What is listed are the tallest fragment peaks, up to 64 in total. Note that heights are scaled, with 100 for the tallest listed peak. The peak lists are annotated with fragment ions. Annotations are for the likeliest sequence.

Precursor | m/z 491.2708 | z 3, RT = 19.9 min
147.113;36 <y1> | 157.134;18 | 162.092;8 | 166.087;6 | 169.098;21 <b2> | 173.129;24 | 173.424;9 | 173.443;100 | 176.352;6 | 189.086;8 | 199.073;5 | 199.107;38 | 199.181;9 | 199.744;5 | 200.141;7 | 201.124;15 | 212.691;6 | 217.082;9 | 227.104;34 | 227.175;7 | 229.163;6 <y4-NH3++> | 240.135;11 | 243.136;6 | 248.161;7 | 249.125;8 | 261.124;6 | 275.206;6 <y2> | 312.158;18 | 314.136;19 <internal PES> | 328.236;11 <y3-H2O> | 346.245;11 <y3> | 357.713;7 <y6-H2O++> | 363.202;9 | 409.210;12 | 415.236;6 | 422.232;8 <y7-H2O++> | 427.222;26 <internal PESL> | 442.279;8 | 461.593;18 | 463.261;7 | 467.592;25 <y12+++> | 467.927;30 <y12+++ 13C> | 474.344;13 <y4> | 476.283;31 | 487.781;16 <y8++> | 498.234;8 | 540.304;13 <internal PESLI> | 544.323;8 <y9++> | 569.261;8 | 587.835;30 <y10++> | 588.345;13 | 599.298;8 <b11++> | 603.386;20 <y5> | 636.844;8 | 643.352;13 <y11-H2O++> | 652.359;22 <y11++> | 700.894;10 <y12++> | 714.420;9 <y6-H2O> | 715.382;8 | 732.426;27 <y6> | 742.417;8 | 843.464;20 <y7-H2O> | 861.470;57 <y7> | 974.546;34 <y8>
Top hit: APESLIEEEKAKK
Certainty: very high
Alternative assignments: none close
Modifications: none; Calculated mass: 1470.7930 Da; Explained intensity: 50%; Cleavages seen: 12 of 12; Measured neutral mass: 1470.791 Da

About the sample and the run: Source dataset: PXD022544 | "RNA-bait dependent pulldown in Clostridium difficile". Species sampled: Clostridioides difficile 630. The sample was digested using trypsin. Acquired on Orbitrap Fusion with HCD.